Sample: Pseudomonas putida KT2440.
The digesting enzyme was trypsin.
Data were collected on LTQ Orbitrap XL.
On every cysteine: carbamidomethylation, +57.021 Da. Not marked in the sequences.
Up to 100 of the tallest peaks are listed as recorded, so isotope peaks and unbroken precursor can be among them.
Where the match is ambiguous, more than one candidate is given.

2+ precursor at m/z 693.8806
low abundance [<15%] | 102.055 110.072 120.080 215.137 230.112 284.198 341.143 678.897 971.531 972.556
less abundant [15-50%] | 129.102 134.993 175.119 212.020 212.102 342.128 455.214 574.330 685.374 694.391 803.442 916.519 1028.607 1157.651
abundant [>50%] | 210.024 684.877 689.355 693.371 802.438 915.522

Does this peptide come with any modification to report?
No, none to report.

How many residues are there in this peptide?
The peptide has 12 residues.

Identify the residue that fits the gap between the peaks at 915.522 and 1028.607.
The distance between the peaks is 113.085, which fits the residue mass of leucine or isoleucine (L/I), 113.084.

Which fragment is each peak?
ion	m/z
y1	175.119
y5	574.330
y6	689.355
y7	802.438
y8	915.522
y9	1028.607
y10	1157.651
b2	230.112
b2-H2O	212.102
b3-H2O	341.143
b3-NH3	342.128
b4-NH3	455.214
parent-H2O²⁺	684.877
imm E	102.055
parent-H2O²⁺+i	685.374
y7+i	803.442
y8+i	916.519

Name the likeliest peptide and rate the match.
QTELLLDNVSVR
ID confidence: very strong, 99%